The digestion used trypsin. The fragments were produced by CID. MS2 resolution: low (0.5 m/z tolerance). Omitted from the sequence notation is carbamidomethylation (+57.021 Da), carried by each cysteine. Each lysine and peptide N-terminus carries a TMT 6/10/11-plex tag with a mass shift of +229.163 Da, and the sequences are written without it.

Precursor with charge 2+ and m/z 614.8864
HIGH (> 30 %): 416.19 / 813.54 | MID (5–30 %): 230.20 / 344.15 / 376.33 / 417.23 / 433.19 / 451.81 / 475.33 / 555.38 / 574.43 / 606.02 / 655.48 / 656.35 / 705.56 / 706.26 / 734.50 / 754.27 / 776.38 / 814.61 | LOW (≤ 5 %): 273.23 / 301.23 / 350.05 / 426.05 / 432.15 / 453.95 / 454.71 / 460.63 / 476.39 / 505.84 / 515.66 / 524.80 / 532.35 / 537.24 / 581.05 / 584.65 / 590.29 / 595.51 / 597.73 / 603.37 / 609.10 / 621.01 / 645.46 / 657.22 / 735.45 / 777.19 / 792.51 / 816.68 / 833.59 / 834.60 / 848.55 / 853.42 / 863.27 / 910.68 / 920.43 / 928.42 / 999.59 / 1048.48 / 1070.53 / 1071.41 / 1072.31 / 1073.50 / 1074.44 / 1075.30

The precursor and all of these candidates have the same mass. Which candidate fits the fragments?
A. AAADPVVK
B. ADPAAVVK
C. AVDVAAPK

B - ADPAAVVK.

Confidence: 0.99
Fragment matches:
273.23: a1
301.23: b1
376.33: y1
416.19: b2
417.23: b2 isotope
475.33: y2
476.39: y2 isotope
574.43: y3
606.02: prec-H2O 2+
645.46: y4
655.48: b5
813.54: y6
814.61: y6 isotope
853.42: b7